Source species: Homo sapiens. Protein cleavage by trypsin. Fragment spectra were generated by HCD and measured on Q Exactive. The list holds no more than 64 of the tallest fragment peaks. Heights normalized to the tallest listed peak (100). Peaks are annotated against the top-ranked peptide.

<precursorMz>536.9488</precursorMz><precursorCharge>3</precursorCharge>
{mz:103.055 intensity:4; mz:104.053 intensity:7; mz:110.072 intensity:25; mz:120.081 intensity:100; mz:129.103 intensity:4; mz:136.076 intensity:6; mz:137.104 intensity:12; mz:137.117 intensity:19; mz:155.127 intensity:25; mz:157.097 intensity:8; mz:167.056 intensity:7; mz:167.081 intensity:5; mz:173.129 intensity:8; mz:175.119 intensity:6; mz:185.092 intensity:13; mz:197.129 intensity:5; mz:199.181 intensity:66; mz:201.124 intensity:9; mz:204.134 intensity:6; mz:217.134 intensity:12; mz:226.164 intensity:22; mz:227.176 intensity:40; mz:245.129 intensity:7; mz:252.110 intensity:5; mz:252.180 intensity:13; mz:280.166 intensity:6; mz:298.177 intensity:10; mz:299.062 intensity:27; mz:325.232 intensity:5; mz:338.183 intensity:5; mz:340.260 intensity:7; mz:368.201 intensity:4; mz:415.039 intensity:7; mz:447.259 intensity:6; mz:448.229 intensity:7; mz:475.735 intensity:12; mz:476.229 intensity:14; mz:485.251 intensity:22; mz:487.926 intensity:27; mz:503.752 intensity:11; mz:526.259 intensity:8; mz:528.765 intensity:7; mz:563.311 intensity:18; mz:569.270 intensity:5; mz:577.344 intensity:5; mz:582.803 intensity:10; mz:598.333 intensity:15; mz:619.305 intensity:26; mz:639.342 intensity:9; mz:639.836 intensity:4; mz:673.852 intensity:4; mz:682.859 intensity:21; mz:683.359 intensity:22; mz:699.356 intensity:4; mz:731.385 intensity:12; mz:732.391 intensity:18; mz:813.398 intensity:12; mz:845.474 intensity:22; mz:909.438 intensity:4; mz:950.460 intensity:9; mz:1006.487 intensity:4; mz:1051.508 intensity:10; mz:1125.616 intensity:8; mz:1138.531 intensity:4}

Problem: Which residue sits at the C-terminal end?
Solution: Lysine (K).

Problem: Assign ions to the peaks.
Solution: 155.127: y1 +K(+8.01), 226.164: y2 +A, 325.232: y3 +V, 699.356: y6 +ENM, 813.398: y7 +N, 950.460: y8 +H, 475.735: y8^2, 1051.508: y9 +T, 526.259: y9^2, 582.803: y10^2 +L, 639.342: y11^2 +L, 682.859: y12^2 +S, 731.385: y13^2 +P, 487.926: y13^3, 245.129: b2 +FP, 137.117: y1-H2O, 673.852: y12-H2O^2, 217.134: a2, 280.166: internal PSL-H2O, 298.177: internal PSL, 104.053: imm M, 110.072: imm H, 120.081: imm F, 683.359: y12^2+i

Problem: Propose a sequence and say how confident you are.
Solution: FPSLLTHNENMVAK(+8.01)
Estimated probability: 99%